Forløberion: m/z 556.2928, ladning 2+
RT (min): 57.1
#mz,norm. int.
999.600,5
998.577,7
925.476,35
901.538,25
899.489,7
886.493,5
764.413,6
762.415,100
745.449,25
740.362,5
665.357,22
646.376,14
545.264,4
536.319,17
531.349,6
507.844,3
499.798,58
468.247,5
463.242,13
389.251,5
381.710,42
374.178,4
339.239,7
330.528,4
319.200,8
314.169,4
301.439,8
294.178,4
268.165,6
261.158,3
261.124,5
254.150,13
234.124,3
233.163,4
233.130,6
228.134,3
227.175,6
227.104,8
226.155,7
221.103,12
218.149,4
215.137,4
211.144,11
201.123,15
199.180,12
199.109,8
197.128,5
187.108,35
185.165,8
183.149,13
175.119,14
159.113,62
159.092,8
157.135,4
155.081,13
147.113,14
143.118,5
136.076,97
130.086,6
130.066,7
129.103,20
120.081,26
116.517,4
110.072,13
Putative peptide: SVYPEFLTR
Confidence: 0.99
Calculated mass: 1110.5710 Da
Explained intensity: 55%
Bonds covered: 6 of 8
Taxon: Danio rerio
Assigned peaks: 762.415 y6; 136.076 immonium Y; 159.113 a2; 381.710 y6(2+); 187.108 b2; 925.476 y7; 120.081 immonium F; 665.357 y5; 536.319 y4; 175.119 y1; 463.242 y7(2+); 227.104 internal PE; 199.109 internal PE-28; 233.130 internal YP-28; 197.128 internal LT-18; 389.251 y3; 261.124 internal YP; 215.137 internal LT; 233.163 internal FL-28; 261.158 internal FL
Probably co-isolated: LPGVVDVITAK/2 at m/z 556.34, with 147.113 y1; 211.144 b2; 218.149 y2; 268.165 b3; 319.200 y3; 531.349 y5; 646.376 y6; 745.449 y7; 901.538 y9

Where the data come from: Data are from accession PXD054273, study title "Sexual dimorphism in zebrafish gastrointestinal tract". Taxonomy: Danio rerio. Experimental condition: material: gastrointestinal tract. Proteins were subjected to digestion with trypsin. Acquisition: HCD on Q Exactive HF.